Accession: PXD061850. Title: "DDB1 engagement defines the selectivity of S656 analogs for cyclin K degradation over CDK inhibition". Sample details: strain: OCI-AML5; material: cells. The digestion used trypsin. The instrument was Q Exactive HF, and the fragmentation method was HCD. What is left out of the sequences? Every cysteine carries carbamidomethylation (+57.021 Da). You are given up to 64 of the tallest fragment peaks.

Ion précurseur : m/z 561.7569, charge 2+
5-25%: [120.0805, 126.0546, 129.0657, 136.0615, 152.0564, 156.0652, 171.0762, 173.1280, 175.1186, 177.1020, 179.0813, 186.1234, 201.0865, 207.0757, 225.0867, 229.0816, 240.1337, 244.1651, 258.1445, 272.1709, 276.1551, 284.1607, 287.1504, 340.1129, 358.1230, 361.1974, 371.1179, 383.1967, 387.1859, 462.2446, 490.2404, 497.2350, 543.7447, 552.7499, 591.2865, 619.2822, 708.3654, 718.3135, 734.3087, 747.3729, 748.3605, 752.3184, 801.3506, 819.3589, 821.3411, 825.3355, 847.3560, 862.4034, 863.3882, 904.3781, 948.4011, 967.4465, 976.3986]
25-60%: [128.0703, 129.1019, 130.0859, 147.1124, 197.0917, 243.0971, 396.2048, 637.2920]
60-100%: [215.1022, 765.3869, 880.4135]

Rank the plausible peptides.
[Delta:H(2)C(2)]-ESDGFREEK
Assignment confidence: fairly confident

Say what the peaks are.
imm(F) 120.08, a1 128.07, y1-H2O 129.10, y1-NH3 130.09, y1 147.11, b1 156.07, a2 215.10, b2-H2O 225.09, b2 243.10, y2-H2O 258.14, y2 276.16, b3-H2O 340.11, b3 358.12, internal GFR 361.20, y6(2+) 383.20, y3-H2O 387.19, internal GFRE 490.24, precursor-H2O(2+) 552.75, y5 708.37, b6 718.31, y6-H2O 747.37, y6-NH3 748.36, y6 765.39, a7 819.36, b7 847.36, y7-H2O 862.40, y7-NH3 863.39, y7 880.41, a8 948.40, y8 967.45, b8 976.40